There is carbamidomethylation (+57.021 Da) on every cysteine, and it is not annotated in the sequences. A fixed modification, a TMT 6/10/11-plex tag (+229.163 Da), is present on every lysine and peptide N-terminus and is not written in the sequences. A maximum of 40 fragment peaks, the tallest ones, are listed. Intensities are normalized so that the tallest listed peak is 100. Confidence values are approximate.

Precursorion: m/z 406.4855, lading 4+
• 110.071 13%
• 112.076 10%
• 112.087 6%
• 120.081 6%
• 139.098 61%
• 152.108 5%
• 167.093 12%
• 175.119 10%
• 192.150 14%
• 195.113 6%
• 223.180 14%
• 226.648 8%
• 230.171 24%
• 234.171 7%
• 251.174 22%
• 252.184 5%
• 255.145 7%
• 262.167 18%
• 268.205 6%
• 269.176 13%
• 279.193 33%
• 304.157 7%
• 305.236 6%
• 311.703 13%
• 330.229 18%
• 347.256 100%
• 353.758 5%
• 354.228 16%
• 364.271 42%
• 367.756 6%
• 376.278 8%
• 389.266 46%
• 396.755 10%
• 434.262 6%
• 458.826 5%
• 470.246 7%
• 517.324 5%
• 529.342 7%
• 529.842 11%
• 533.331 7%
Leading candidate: ISSLTATLHAHSR - 0.90
PTMs: only the fixed ones
Formula: C67[13C]4H120N21[15N]O21
Monoisotopic mass: 1621.9103 Da
Mass error: +1.6 ppm
Explained intensity: 12%
Bond coverage: 4 of 12
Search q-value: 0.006
Protein: Nucleolar protein 12 (Nol12, Q8BG17)
Taxon: Mus musculus
Residues whose order the peaks leave open: I1-S3, L4-L8, A10-S12
Ions assigned:
  230.171 cleaved tag
  110.071 imm. H
  175.119 y1
  470.246 y4
  304.157 y5++
  112.087 imm. R-NH3
  517.324 b3

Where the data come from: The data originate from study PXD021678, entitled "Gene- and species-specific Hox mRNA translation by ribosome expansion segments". The sample material stems from Mus musculus. Experimental condition: strain: C3H/10T1/2; material: cell lysate; extract: 4xS1m aptamer RNA pulldown, RNase A eluate. The enzyme used for digestion was trypsin. The instrument was LTQ Orbitrap Elite, and the fragmentation method was HCD.